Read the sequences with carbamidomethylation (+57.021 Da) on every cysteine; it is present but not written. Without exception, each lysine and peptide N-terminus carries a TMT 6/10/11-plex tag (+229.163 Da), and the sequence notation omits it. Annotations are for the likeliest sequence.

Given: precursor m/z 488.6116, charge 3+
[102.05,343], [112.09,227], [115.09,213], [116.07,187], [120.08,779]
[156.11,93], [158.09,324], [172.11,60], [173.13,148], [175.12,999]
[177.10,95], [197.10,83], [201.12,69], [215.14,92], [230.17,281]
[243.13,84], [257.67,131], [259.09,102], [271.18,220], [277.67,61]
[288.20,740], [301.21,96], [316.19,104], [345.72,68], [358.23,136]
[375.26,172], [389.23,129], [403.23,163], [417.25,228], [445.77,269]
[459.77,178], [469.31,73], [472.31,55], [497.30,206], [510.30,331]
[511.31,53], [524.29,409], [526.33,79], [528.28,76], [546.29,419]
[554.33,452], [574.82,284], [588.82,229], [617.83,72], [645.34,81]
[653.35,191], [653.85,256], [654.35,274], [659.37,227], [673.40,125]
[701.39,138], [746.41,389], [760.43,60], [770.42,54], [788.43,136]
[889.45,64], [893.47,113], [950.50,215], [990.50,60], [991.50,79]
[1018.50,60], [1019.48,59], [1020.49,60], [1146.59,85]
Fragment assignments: 175.12: y1 +R | 288.20: y2 +L | 417.25: y3 +E | 546.29: y4 +E | 659.37: y5 +L | 746.41: y6 +S | 893.47: y7 +F | 950.50: y8 +G | 301.21: b1 +A | 358.23: b2 +G | 257.67: b3^2+ +R | 403.23: b6^2+ +GFS | 459.77: b7^2+ +L | 524.29: b8^2+ +E | 588.82: b9^2+ +E | 158.09: y1-NH3 | 271.18: y2-NH3 | 528.28: y4-H2O | 1146.59: y10-NH3 | 497.30: b3-NH3 | 554.33: b4-NH3 | 277.67: b4-NH3^2+ | 701.39: b5-NH3 | 788.43: b6-NH3 | 173.13: int SL-CO | 201.12: int SL | 215.14: int LE-CO | 243.13: int LE | 259.09: int EE | 102.05: Imm-E | 112.09: Imm-R-NH3 | 120.08: Imm-F | 230.17: intact tag
Assignment: AGRGFSLEELR - firm
Chemical formula: C61[13C]4H107N18[15N]O19; Precursor error: +2.4 ppm; Intensity explained: 69%; Cleavages seen: 10 of 10; Protein: Large ribosomal subunit protein eL13 (Rpl13, P47963); Protein positions: 72-82; Organism: Mus musculus

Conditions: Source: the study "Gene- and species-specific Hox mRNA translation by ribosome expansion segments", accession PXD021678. Sample species: Mus musculus. The sample: strain: C3H/10T1/2; material: cell lysate; extract: 4xS1m aptamer RNA pulldown, RNase A eluate. The digest was prepared with trypsin. Precursors were fragmented using HCD; instrument: LTQ Orbitrap Elite.